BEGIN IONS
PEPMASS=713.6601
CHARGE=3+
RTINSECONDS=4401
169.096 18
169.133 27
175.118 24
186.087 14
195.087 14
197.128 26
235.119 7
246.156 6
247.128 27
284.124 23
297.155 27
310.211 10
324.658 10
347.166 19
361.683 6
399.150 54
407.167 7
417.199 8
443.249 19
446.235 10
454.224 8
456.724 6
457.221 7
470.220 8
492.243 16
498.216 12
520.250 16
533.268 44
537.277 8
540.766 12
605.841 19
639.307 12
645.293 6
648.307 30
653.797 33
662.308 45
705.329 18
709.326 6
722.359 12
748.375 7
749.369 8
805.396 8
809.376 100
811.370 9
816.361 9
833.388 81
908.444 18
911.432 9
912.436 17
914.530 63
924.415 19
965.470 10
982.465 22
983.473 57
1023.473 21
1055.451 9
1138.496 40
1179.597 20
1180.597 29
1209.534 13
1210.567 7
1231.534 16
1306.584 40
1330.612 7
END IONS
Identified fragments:
int(PA): 169.096
y1: 175.118
int(QG): 186.087
b2: 195.087
int(HP): 235.119
int(PAD): 284.124
int(QPA): 297.155
b6(2+): 324.658
y3: 347.166
int(PADD): 399.150
b4: 407.167
b8(2+): 417.199
y4: 446.235
int(PDLQ): 454.224
int(PADDV): 498.216
b5: 520.250
y5: 533.268
int(PDLQGQ): 639.307
b6: 648.307
y12(2+): 653.797
y6: 662.308
b7: 705.329
a8: 805.396
y7: 809.376
b8-NH3: 816.361
b8: 833.388
y8: 908.444
b9-H2O: 912.436
y17(2+): 924.415
b10-H2O: 983.473
y9: 1023.473
y10: 1138.496
y11: 1209.534
b12: 1231.534
y12: 1306.584
Best hit: GHPDLQGQPADDVFESVGDR (prob. 99%)
Modifications: none; Calculated monoisotopic mass: 2137.9665 Da; Error: -3.7 ppm; Bond coverage: 17 of 19; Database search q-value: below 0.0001; Neutral mass: 2137.958 Da; Order not shown by the fragments: G1-H2, G18-D19

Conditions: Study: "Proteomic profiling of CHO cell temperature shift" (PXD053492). The sample originates from Cricetulus griseus. Experimental condition: strain: CHO-K1 (monoclonal antibody producing); material: cells; medium: SFM-II; treatment: temperature shift to 31 °C. Proteins were proteolysed with trypsin. The instrument was Orbitrap Eclipse, and the fragmentation method was HCD.